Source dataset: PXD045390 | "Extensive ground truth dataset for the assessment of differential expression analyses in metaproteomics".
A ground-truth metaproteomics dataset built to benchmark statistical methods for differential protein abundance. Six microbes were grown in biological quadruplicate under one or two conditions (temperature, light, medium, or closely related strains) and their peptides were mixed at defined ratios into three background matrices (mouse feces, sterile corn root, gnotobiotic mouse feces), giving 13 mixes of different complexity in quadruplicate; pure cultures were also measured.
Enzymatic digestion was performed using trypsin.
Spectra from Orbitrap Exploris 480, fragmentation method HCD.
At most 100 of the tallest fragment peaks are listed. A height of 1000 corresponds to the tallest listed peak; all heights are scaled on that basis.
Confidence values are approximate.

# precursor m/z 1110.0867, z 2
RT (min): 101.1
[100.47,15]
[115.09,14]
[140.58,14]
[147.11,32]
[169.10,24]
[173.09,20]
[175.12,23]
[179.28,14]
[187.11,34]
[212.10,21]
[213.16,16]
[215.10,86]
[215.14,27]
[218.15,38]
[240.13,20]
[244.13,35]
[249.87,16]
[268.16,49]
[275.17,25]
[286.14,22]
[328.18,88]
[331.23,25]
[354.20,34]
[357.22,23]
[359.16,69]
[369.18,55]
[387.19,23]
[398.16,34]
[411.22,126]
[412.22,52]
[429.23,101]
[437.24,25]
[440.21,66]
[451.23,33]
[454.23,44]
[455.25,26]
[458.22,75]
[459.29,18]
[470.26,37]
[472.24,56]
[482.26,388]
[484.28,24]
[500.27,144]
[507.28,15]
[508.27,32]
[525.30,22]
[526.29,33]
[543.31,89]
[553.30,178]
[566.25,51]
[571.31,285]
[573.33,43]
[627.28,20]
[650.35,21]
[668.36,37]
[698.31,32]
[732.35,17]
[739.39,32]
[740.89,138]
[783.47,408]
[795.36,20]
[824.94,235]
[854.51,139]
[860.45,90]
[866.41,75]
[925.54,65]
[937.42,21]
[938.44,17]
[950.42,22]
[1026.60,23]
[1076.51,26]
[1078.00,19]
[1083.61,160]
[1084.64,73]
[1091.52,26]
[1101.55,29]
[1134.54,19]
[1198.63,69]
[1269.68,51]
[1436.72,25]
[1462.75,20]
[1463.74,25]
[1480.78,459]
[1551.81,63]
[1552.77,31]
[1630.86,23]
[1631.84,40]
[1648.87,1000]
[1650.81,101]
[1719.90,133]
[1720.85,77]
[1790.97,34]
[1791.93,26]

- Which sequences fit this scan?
  1. DVLTAAPAPNADGTAAPINQLAK: confident, 99%

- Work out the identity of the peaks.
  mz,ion
147.11,y1
169.10,int. AP
173.09,int. TA
187.11,a2
212.10,int. PN
213.16,int. VL
215.10,b2
215.14,int. LT
218.15,y2
240.13,int. AAP
244.13,int. TAA
328.18,b3
331.23,y3
357.22,int. LTAA
398.16,int. PNAD
411.22,b4-H2O
429.23,b4
451.23,int. PAPNA
459.29,y4
482.26,b5-H2O
500.27,b5
543.31,a6
553.30,b6-H2O
566.25,int. PAPNAD
571.31,b6
573.33,y5
650.35,b7-H2O
668.36,b7
739.39,b8
740.89,y15^2+
783.47,y7
824.94,y17^2+
854.51,y8
860.45,y18^2+
925.54,y9
1026.60,y10
1083.61,y11
1198.63,y12
1269.68,y13
1436.72,b16
1462.75,y15-H2O
1463.74,y15-NH3
1480.78,y15
1551.81,y16
1630.86,y17-H2O
1631.84,y17-NH3
1648.87,y17
1719.90,y18

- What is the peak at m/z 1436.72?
  Identity of m/z 1436.72: b16 - the first 16 residues (DVLTAAPAPNADGTAA), charge 1+.

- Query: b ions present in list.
  b2, b3, b4, b5, b6, b7, b8 and b16.